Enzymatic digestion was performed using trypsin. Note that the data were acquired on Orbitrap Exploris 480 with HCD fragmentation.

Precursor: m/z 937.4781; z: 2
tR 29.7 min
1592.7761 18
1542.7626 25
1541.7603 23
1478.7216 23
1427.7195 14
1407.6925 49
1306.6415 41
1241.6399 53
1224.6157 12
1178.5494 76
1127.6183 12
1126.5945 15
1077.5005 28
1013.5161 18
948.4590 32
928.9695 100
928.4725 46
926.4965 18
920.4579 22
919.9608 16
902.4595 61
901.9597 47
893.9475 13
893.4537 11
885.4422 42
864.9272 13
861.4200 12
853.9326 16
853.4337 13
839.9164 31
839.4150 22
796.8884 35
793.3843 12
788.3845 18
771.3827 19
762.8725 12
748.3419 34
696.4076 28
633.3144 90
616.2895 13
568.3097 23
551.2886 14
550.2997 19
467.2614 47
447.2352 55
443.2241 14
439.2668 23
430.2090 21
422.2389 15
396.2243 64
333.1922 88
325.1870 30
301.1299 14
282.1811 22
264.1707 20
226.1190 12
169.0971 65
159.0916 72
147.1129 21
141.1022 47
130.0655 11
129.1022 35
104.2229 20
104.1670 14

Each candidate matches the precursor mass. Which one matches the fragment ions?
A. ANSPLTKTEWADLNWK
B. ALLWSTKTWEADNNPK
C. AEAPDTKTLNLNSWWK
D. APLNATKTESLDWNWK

The peptide is APLNATKTESLDWNWK (D). Number of matched b and y ions: 7 for A, 2 for B, 5 for C and 27 for D.

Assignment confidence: near certain
Fragment annotation: 129.1022 y1-18 | 141.1022 a2 | 147.1129 y1 | 159.0916 imm W | 169.0971 b2 | 264.1707 b3-18 | 282.1811 b3 | 301.1299 internal WN | 325.1870 internal PLN | 333.1922 y2 | 396.2243 b4 | 430.2090 y3-17 | 439.2668 a5 | 447.2352 y3 | 467.2614 b5 | 550.2997 b6-18 | 568.3097 b6 | 616.2895 y4-17 | 633.3144 y4 | 696.4076 b7 | 748.3419 y5 | 762.8725 b14-17^2+ | 771.3827 b14^2+ | 796.8884 y13^2+ | 853.4337 y14^2+ | 853.9326 y14^2+ M+1 | 861.4200 y6 | 901.9597 y15^2+ | 902.4595 y15^2+ M+1 | 926.4965 b9 | 928.4725 p-18^2+ | 928.9695 p-17^2+ | 948.4590 y7 | 1077.5005 y8 | 1178.5494 y9 | 1224.6157 b12-17 | 1241.6399 b12 | 1306.6415 y10 | 1407.6925 y11 | 1427.7195 b13 | 1478.7216 y12 | 1541.7603 b14 | 1542.7626 b14 M+1 | 1592.7761 y13